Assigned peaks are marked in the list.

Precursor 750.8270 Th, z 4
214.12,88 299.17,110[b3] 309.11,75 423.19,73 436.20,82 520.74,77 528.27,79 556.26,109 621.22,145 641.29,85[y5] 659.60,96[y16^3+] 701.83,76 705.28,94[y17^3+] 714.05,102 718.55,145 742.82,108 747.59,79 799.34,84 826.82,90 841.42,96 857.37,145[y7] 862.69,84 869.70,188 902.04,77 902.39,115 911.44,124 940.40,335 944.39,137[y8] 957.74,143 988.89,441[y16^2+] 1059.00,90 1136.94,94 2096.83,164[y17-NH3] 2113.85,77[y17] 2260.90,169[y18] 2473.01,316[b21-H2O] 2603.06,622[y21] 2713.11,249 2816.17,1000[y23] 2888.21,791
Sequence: LANVENVFHPVEC(cam)SYC(cam)HSESMMGFR (prob. 90%)
PTMs: carbamidomethylation on C13 and carbamidomethylation on C16
Chemical formula: C128H190N36O40S4
Theoretical neutral mass: 2999.2823 Da
Mass error: -1.1 ppm
Intensity explained: 48%
Taxon: Homo sapiens
Neutral mass: 2999.279 Da
Residues whose order the peaks leave open: L1-A2, E5-V7, P10-H17, E19-S20, M21-R25

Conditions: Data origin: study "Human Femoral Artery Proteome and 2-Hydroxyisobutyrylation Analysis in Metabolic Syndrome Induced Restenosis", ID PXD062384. Origin (species): Homo sapiens. The proteins had been digested by trypsin. The spectra were recorded on timsTOF Pro. Peaks come from MaxQuant's processed lists, in which most multiply charged fragments are given as 1+.